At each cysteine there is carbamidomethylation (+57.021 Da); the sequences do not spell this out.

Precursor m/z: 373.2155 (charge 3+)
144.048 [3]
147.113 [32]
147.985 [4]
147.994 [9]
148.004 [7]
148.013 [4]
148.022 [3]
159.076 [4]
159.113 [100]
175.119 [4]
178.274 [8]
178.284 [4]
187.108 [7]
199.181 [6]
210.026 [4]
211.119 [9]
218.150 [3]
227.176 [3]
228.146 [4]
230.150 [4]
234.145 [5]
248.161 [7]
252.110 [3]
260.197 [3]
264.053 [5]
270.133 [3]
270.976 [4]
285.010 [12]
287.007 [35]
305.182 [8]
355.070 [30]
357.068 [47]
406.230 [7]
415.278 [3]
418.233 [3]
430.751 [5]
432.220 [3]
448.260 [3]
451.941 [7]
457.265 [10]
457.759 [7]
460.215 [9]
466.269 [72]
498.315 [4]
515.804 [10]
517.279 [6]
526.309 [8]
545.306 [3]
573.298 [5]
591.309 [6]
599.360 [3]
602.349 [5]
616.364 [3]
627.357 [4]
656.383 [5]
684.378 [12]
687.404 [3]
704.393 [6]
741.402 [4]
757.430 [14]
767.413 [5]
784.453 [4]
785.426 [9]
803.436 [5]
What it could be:
* SVARIGQTGTK | 99%
Mods: none
Calculated monoisotopic mass: 1116.6251 Da
Precursor mass error: -0.4 ppm
Matched intensity: 46%
Bonds covered: 9 of 10
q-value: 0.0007
Species: Homo sapiens
Stretches of unproven order: G6-Q7
Matched peaks: 147.113 -> y1, 159.076 -> TG internal, 159.113 -> a2, 187.108 -> b2, 228.146 -> AR internal, 230.150 -> a3, 248.161 -> y2, 305.182 -> y3, 406.230 -> y4, 430.751 -> y8 2+, 457.265 -> y9-H2O 2+, 457.759 -> y9-NH3 2+, 466.269 -> y9 2+, 515.804 -> y10 2+, 573.298 -> y6-H2O, 591.309 -> y6, 704.393 -> y7

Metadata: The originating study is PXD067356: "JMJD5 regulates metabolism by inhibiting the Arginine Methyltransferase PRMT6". The study's record names Homo sapiens and Mus musculus. The sample: genotype: JMJD5 wild type. Proteins were subjected to digestion with trypsin. Acquisition details: instrument Orbitrap Fusion Lumos, fragmentation HCD.